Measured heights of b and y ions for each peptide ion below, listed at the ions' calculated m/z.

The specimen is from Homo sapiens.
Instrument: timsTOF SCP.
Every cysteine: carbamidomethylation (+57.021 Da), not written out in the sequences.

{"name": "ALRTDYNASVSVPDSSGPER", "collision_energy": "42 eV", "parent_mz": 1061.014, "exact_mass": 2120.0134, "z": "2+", "mzs": [557.304, 632.300, 844.380, 1178.580, 1277.648], "intensities": [100, 85, 28, 45, 57], "label": ["b5+", "y6+", "y8+", "b11+", "b12+"]}

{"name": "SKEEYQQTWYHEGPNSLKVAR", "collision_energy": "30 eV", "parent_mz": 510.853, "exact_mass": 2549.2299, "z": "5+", "mzs": [319.145, 345.224, 383.174, 442.769, 447.204, 471.280, 473.319, 474.219, 586.404, 604.331, 673.436, 685.862, 765.341, 787.478, 941.553], "intensities": [96, 44, 75, 55, 79, 61, 56, 73, 21, 47, 20, 100, 41, 36, 42], "label": ["b5++", "y3+", "b6++", "y8++", "b7++", "y9++", "y4+", "b4+", "y5+", "y11++", "y6+", "y12++", "b6+", "y7+", "y9+"]}

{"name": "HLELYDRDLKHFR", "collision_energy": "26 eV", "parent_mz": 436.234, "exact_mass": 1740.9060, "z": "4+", "mzs": [322.187, 380.193, 408.230, 459.246, 543.794, 578.293, 587.341, 625.325, 681.867, 700.425, 746.389, 771.367], "intensities": [40, 83, 100, 83, 61, 29, 30, 58, 50, 26, 81, 51], "label": ["y2+", "b3+", "y6++", "y3+", "y8++", "b9++", "y4+", "y9++", "y10++", "y5+", "y11++", "b6+"]}

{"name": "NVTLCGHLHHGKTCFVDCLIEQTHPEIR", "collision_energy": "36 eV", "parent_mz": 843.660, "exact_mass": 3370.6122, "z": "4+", "mzs": [315.166, 417.246, 448.226, 514.298, 516.756, 651.357, 698.356, 752.405, 755.870, 880.464, 895.445, 1009.506], "intensities": [100, 93, 42, 51, 39, 70, 36, 18, 64, 66, 22, 26], "label": ["b3+", "y3+", "b8++", "y4+", "b9++", "y5+", "y11++", "y6+", "y12++", "y7+", "b8+", "y8+"]}

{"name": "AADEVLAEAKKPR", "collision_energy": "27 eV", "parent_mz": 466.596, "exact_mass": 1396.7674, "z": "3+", "mzs": [258.108, 272.172, 364.724, 387.151, 400.243, 400.267, 456.785, 499.761, 506.319, 528.362, 570.840, 599.399, 612.335, 628.354, 663.872, 728.441, 799.478, 912.562], "intensities": [33, 28, 16, 38, 64, 98, 100, 26, 38, 30, 19, 23, 34, 67, 68, 62, 36, 75], "label": ["b3+", "y2+", "y6++", "b4+", "y7++", "y3+", "y8++", "b10++", "y9++", "y4+", "y10++", "y5+", "b12++", "y11++", "y12++", "y6+", "y7+", "y8+"]}